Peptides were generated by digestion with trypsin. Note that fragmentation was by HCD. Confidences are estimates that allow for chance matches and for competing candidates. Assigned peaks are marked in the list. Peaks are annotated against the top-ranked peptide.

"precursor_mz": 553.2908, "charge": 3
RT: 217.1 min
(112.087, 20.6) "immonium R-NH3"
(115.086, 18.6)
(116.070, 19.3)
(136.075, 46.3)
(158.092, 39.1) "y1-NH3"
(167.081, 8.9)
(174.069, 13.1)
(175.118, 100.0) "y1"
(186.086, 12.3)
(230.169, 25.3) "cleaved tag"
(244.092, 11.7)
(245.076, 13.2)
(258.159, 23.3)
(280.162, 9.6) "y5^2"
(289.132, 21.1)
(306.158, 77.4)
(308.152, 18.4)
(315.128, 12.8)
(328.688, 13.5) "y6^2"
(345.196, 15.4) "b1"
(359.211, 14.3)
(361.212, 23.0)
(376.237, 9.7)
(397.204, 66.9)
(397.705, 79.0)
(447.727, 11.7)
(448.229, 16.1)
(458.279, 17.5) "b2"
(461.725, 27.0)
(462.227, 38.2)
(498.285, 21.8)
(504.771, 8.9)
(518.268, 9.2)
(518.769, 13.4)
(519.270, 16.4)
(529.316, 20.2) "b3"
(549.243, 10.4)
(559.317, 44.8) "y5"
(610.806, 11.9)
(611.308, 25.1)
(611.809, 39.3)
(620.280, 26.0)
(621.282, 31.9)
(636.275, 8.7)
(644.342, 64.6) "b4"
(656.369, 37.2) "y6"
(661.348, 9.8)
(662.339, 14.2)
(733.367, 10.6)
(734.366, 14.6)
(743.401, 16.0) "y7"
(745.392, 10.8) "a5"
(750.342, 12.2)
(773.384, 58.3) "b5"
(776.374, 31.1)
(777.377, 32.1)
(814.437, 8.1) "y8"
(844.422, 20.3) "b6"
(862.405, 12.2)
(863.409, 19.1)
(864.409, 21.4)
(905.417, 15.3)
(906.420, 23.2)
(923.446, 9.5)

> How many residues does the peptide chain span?
The peptide has 14 residues.

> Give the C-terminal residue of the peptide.
Arginine (R)

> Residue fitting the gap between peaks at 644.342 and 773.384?
Measured gap 129.042 versus residue mass 129.043: a match to glutamate (E).

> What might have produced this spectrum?
[+229.1629]-DIADEAASPPISSR (confident, 99%)
Another precursor seems to contribute: [+229.1629]-ERYDEIANEMR, charge 3, m/z 552.27; its peaks: y2 306.158, y4 549.243, y5 620.280, y6 733.367, y7 862.405